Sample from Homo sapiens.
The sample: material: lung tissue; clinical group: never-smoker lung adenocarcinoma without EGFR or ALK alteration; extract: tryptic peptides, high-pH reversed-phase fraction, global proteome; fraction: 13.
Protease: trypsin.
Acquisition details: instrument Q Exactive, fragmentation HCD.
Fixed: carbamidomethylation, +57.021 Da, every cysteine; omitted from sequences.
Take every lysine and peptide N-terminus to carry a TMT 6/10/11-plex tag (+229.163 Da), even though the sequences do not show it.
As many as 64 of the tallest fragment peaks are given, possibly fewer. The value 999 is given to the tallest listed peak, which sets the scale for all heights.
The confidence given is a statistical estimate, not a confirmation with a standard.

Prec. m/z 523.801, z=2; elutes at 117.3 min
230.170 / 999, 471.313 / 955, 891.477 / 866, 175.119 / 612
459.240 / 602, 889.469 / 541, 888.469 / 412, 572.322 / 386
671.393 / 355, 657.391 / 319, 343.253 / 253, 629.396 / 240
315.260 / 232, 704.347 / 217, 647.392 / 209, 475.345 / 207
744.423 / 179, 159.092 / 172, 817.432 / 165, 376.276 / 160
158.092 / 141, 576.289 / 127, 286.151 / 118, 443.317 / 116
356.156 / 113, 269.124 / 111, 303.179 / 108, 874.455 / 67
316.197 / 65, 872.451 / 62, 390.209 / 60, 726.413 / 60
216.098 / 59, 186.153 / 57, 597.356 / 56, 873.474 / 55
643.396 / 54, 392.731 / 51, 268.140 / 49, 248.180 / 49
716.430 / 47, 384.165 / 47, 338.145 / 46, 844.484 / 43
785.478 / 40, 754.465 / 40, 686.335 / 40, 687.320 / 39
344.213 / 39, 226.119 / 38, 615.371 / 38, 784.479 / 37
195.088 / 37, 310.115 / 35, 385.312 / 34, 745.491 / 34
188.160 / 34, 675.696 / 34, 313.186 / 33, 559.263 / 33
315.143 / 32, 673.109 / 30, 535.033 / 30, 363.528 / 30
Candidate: AGLWSQR (favoured, 80%)
Neutral mass: 1045.587 Da
Fragment matches: 158.092 [y1-17] | 159.092 [immonium W] | 175.119 [y1] | 230.170 [cleaved tag] | 286.151 [y2-17] | 303.179 [y2] | 390.209 [y3] | 443.317 [a3] | 471.313 [b3] | 559.263 [y4-17] | 576.289 [y4] | 629.396 [a4] | 657.391 [b4] | 716.430 [a5] | 726.413 [b5-18] | 744.423 [b5]